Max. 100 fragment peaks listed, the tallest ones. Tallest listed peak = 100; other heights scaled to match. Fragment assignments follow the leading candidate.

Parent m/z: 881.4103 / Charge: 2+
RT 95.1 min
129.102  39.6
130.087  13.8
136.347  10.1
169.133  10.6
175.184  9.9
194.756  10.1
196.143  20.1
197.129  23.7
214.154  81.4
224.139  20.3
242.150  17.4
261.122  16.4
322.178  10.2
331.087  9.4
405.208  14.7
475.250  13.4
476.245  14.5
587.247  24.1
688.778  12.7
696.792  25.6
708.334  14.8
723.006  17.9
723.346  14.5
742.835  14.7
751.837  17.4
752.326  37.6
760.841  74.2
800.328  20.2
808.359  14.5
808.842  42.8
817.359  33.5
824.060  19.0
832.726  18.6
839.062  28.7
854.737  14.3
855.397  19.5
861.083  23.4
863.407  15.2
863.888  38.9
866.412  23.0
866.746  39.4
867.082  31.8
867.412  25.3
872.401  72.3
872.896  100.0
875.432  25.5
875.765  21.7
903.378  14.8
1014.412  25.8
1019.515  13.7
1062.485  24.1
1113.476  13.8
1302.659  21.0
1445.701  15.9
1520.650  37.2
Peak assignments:
475.250 → y3
903.378 → b7
1113.476 → b9-H2O
872.401 → precursor-H2O++
872.896 → precursor-NH3++
Peptide matches: {"M[+15.9949]DFHQIDIDRWNR": 0.60, "none of these": 0.40}

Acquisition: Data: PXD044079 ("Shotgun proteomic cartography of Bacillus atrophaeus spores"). Sampled organism(s): Bacillus atrophaeus ATCC 9372. The sample: strain: ATCC 9372; material: spores; extract: SDS-PAGE single band, trypsin digest. Proteolysis was carried out with trypsin. Mass spectrometer used: Q Exactive HF.